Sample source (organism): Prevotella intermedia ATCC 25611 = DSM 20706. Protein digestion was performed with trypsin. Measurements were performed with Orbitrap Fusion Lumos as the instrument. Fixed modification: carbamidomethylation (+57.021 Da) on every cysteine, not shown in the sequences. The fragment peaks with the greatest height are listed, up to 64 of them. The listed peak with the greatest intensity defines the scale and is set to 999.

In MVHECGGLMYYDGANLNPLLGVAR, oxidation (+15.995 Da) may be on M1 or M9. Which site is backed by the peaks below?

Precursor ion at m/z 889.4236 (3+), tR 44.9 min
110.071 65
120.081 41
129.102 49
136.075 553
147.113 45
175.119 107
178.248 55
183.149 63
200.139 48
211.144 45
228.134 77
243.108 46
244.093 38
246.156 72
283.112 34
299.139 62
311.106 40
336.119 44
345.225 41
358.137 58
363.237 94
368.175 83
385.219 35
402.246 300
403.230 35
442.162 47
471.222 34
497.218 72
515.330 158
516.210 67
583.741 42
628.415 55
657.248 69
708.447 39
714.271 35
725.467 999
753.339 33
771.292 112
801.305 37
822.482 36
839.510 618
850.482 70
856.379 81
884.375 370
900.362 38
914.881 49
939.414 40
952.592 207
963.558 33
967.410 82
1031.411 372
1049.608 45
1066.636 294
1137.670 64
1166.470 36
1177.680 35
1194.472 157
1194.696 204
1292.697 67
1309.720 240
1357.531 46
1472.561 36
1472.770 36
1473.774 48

Position of the modification: M9. Written out: MVHECGGLM[Oxidation]YYDGANLNPLLGVAR. Looking at b3 at 368.175, b7 at 771.292 and b8 at 884.375, the match is with M9, not with M1.

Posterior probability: 0.99
Ion assignments: 110.07 imm. H, 136.08 imm. Y, 175.12 y1, 183.15 int PL-CO, 200.14 int NL-CO, 211.14 int PL, 228.13 int NL, 243.11 int GAN, 244.09 int DGA, 246.16 y2, 283.11 int M[Oxidation]Y-CO, 311.11 int M[Oxidation]Y, 336.12 int YDG, 345.23 y3, 358.14 int DGAN, 363.24 y7++, 368.18 b3, 385.22 y4-NH3, 402.25 y4, 442.16 int YYD, 497.22 b4, 515.33 y5, 516.21 b9++, 628.42 y6, 657.25 b5, 708.45 y7-NH3, 714.27 b6, 725.47 y7, 771.29 b7, 822.48 y8-NH3, 839.51 y8, 856.38 a8, 884.38 b8, 952.59 y9, 967.41 b9-CH4SO, 1031.41 b9, 1049.61 y10-NH3, 1066.64 y10, 1137.67 y11, 1194.47 b10, 1194.70 y12, 1292.70 y13-NH3, 1309.72 y13, 1357.53 b11, 1472.56 b12